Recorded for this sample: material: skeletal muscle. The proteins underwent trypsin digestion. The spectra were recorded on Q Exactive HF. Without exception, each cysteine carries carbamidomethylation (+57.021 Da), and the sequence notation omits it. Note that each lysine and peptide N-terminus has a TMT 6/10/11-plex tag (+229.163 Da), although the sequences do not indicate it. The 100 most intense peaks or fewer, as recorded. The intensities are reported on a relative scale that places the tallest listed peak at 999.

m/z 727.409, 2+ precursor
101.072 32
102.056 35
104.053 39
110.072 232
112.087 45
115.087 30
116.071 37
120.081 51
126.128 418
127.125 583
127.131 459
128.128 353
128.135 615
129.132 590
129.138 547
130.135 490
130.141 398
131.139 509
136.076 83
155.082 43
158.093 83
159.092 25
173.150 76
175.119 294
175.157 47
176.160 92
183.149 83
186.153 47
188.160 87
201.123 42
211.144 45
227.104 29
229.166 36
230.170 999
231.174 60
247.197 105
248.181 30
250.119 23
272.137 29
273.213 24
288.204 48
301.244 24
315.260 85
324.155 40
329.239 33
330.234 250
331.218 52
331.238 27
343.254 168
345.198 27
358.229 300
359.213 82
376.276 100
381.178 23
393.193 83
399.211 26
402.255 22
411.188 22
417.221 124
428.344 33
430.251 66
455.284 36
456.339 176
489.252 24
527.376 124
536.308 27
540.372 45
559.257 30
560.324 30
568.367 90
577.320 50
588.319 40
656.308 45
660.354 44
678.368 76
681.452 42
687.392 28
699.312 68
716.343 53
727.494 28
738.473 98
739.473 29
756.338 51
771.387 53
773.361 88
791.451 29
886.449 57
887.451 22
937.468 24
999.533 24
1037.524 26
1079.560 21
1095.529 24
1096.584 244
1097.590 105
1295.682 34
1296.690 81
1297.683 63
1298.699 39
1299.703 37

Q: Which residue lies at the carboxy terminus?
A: Residue: arginine (R).

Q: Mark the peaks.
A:
  175.12 y1 +R
  393.19 y3 +SM
  716.34 y6 +PPE
  773.36 y7 +G
  886.45 y8 +L
  999.53 y9 +L
  1096.58 y10 +P
  358.23 b1 +Q
  455.28 b2 +P
  568.37 b3 +L
  681.45 b4 +L
  738.47 b5 +G
  158.09 y1-NH3
  699.31 y6-NH3
  756.34 y7-NH3
  1079.56 y10-NH3
  330.23 a1
  540.37 a3
  324.16 int. PPE
  381.18 int. GPPE
  411.19 int. PPES
  101.07 Imm-Q
  102.06 Imm-E
  104.05 Imm-M
  112.09 Imm-R-NH3
  230.17 tag ion
  126.13 tag reporter
  127.13 tag reporter
  127.13 tag reporter
  128.13 tag reporter
  128.14 tag reporter
  129.13 tag reporter
  129.14 tag reporter
  130.14 tag reporter
  130.14 tag reporter
  131.14 tag reporter
  231.17 tag ion isotope
  331.24 a1 isotope
  739.47 b5 isotope
  887.45 y8 isotope
  1097.59 y10 isotope

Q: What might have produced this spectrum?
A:
  QPLLGPPESMR, near certain, 99%
Further peaks fit a co-eluting peptide: EAFTIMDQNR [z=2] - y3 417.22, b2 430.25, b3 577.32, b4 678.37, b5 791.45, b7 1037.52, y9 1095.53